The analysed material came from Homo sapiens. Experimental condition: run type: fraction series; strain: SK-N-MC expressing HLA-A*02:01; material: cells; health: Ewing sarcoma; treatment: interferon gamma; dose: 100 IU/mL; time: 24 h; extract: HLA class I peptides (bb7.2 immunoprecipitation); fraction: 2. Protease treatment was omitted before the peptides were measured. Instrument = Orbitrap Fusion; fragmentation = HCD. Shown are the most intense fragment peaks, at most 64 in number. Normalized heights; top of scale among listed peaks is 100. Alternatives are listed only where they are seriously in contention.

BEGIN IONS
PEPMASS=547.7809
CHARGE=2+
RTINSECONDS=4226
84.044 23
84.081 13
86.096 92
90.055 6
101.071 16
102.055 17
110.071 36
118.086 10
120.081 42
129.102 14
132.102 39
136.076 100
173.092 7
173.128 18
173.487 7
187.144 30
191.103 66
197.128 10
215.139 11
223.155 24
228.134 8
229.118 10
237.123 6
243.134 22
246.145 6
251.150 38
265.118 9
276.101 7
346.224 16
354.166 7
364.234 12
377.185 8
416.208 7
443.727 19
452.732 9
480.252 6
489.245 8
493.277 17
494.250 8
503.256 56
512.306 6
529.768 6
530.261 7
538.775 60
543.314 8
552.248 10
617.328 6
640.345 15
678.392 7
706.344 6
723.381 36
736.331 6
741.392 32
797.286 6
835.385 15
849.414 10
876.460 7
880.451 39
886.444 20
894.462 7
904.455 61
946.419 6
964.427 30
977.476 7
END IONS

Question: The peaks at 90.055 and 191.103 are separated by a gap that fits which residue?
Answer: The spacing of 101.048 matches threonine (T), whose residue mass is 101.048.

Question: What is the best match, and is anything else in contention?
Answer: HLIEFTYTA, probability 99%

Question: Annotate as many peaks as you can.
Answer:
84.044 → immonium E-H2O
86.096 → immonium L/I
90.055 → y1
102.055 → immonium E
110.071 → immonium H
120.081 → immonium F
136.076 → immonium Y
173.092 → y2-H2O
191.103 → y2
215.139 → int IE-CO
223.155 → a2
237.123 → int TY-CO
243.134 → int IE
251.150 → b2
265.118 → int TY
346.224 → b3-H2O
354.166 → y3
364.234 → b3
443.727 → b7-H2O 2+
452.732 → b7 2+
493.277 → b4
494.250 → b8-H2O 2+
503.256 → b8 2+
538.775 → p-H2O 2+
640.345 → b5
723.381 → b6-H2O
741.392 → b6
876.460 → a7
886.444 → b7-H2O
904.455 → b7
Another precursor seems to contribute: YLM[+15.9949]QPSLQV, 2+, precursor 547.78. Ions: y1 118.086, y2 246.145, y5 543.314, b4 552.248, b6 736.331, b7 849.414, b8 977.476